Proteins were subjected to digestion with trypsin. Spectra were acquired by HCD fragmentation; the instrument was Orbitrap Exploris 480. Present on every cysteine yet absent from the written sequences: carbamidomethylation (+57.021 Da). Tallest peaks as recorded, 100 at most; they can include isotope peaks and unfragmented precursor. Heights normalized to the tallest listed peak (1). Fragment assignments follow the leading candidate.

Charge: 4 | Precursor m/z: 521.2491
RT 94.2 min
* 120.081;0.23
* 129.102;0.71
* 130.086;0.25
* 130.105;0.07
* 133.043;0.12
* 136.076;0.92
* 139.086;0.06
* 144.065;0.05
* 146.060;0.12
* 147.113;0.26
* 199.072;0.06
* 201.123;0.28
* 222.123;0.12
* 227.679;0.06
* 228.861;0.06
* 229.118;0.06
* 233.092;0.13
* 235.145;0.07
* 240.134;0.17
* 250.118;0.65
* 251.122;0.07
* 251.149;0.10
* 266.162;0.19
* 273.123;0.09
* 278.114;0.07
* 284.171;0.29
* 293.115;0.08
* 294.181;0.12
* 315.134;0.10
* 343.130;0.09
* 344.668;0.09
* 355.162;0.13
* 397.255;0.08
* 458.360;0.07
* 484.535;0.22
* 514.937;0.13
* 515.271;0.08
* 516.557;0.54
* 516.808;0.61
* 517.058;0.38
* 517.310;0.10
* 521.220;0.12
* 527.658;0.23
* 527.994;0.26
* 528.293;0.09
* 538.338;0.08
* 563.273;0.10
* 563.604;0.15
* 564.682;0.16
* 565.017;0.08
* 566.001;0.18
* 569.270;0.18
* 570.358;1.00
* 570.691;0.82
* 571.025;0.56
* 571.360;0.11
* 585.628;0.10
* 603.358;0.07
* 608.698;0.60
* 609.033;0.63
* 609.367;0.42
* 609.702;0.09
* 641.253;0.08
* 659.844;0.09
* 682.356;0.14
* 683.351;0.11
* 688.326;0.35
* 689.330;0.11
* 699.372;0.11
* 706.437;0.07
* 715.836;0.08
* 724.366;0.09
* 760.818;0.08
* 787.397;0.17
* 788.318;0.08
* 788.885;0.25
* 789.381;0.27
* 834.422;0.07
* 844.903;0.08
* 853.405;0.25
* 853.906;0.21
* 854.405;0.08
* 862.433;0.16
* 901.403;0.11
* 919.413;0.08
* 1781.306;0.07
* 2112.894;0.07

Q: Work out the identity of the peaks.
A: y1 at 147.113; y2 at 284.171; y3 at 397.255; y4 at 528.293; y5 at 688.326; y5++ at 344.668; y6 at 787.397; y10++ at 659.844; y11++ at 724.366; y12++ at 788.885; y13++ at 853.405; y13+++ at 569.270; b2 at 278.114; y1-H2O at 129.102; y1-NH3 at 130.086; y2-H2O at 266.162; y13-NH3++ at 844.903; a2 at 250.118; immonium F at 120.081; immonium C(cam) at 133.043; immonium Y at 136.076; y1-H2O isotope at 130.105; a2 isotope at 251.122; y5 isotope at 689.330; y12++ isotope at 789.381; y13++ isotope at 853.906; y13++ 2nd isotope at 854.405

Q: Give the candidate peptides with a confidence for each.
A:
1) NYVEEEDRFLVCMLHK [0.99]

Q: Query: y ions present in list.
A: y1, y2, y3, y4, y5, y6, y10, y11, y12 and y13.

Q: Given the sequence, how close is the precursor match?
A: -1.8 ppm, based on a calculated m/z of 521.2500.